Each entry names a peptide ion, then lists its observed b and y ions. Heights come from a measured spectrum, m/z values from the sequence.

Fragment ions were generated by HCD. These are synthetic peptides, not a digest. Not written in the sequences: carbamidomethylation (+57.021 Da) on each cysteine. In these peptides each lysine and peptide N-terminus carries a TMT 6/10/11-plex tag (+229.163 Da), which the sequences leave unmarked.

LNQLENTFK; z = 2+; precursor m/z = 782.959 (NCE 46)
343.254 = 919 "b1"
376.276 = 569 "y1"
457.297 = 999 "b2"
523.344 = 300 "y2"
585.356 = 839 "b3"
624.392 = 140 "y3"
698.440 = 210 "b4"
738.435 = 90 "y4"
827.482 = 160 "b5"
867.477 = 50 "y5"
941.525 = 90 "b6"
980.561 = 30 "y6"
1042.573 = 10 "b7"

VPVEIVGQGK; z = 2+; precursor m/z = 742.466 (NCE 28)
329.239 = 999 "b1"
376.276 = 30 "y1"
433.297 = 80 "y2"
525.360 = 30 "b3"
561.356 = 30 "y3"
578.350 = 130 "y9 2+"
618.377 = 170 "y4"
654.402 = 60 "b4"
717.446 = 120 "y5"
767.486 = 60 "b5"
830.530 = 70 "y6"
866.555 = 60 "b6"
923.576 = 10 "b7"
959.572 = 40 "y7"
1051.635 = 20 "b8"
1058.641 = 10 "y8"
1155.693 = 649 "y9"

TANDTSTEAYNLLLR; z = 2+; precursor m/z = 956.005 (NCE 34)
175.119 = 500 "y1"
331.218 = 416 "b1"
402.255 = 250 "b2"
631.325 = 999 "b4"
732.373 = 166 "b5"
819.405 = 83 "b6"
862.515 = 333 "y7"
1049.495 = 250 "b8"
1092.605 = 83 "y9"
1120.532 = 250 "b9"
1179.637 = 166 "y10"
1280.684 = 583 "y11"
1283.595 = 83 "b10"
1395.711 = 83 "y12"
1397.638 = 83 "b11"
1509.754 = 83 "y13"
1510.722 = 83 "b12"
1580.792 = 166 "y14"

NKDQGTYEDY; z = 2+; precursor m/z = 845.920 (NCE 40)
182.081 = 535 "y1"
297.108 = 214 "y2"
344.213 = 571 "b1"
501.293 = 999 "b5 2+"
551.816 = 928 "b6 2+"
633.348 = 321 "b7 2+"
697.869 = 214 "b8 2+"
701.471 = 107 "b2"
755.383 = 357 "b9 2+"
816.498 = 464 "b3"
944.557 = 107 "b4"
1001.578 = 143 "b5"
1102.626 = 71 "b6"

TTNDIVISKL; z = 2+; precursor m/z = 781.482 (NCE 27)
331.218 = 210 "b1"
432.266 = 80 "b2"
489.360 = 130 "y2"
546.308 = 50 "b3"
576.392 = 300 "y3"
661.335 = 759 "b4"
689.476 = 300 "y4"
715.935 = 999 "b9 2+"
774.419 = 270 "b5"
788.544 = 260 "y5"
873.488 = 250 "b6"
901.628 = 579 "y6"
986.572 = 170 "b7"
1016.655 = 60 "y7"
1073.604 = 30 "b8"
1130.698 = 70 "y8"
1231.746 = 140 "y9"

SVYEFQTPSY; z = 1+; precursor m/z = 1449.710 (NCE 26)
317.202 = 20 "b1"
366.166 = 20 "y3"
416.271 = 60 "b2"
467.214 = 20 "y4"
579.334 = 80 "b3"
708.377 = 240 "b4"
855.445 = 250 "b5"
983.504 = 539 "b6"
1084.551 = 999 "b7"
1268.636 = 60 "b9"

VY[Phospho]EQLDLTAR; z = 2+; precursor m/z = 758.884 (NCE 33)
175.119 = 370 "y1"
246.156 = 90 "y2"
329.239 = 210 "b1"
347.204 = 110 "y3"
460.288 = 999 "y4"
572.268 = 70 "b2"
575.315 = 110 "y5"
688.399 = 80 "y6"
701.311 = 110 "b3"
816.457 = 90 "y7"
829.369 = 150 "b4"
942.453 = 110 "b5"
945.500 = 40 "y8"
1057.480 = 559 "b6"
1170.565 = 100 "b7"
1188.530 = 120 "y9"
1271.612 = 10 "b8"
1342.649 = 80 "b9"

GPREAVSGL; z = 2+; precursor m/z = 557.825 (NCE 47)
132.102 = 999 "y1"
189.123 = 833 "y2"
276.155 = 190 "y3"
287.192 = 761 "b1"
335.198 = 738 "b4 2+"
370.716 = 523 "b5 2+"
384.244 = 71 "b2"
420.250 = 166 "b6 2+"
463.766 = 119 "b7 2+"
492.277 = 190 "b8 2+"
669.388 = 143 "b4"
731.405 = 24 "y7"
740.425 = 166 "b5"
828.457 = 166 "y8"
839.494 = 48 "b6"
926.526 = 24 "b7"
983.547 = 24 "b8"

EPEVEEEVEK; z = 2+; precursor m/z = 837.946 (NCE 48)
359.213 = 999 "b1"
376.276 = 500 "y1"
456.266 = 120 "b2"
505.318 = 240 "y2"
585.308 = 470 "b3"
604.387 = 180 "y3"
684.377 = 140 "b4"
733.429 = 80 "y4"
813.419 = 120 "b5"
862.472 = 50 "y5"
942.462 = 80 "b6"
991.515 = 60 "y6"
1071.504 = 50 "b7"

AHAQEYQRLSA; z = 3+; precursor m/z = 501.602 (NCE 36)
177.087 = 70 "y2"
219.637 = 709 "b2 2+"
255.155 = 160 "b3 2+"
301.207 = 360 "b1"
319.185 = 470 "b4 2+"
383.706 = 290 "b5 2+"
438.266 = 999 "b2"
446.272 = 80 "y4"
465.238 = 40 "b6 2+"
509.303 = 529 "b3"
529.267 = 30 "b7 2+"
574.331 = 270 "y5"
607.317 = 80 "b8 2+"
637.362 = 90 "b4"
663.859 = 30 "b9 2+"
737.394 = 480 "y6"
766.405 = 50 "b5"
866.437 = 539 "y7"
994.495 = 140 "y8"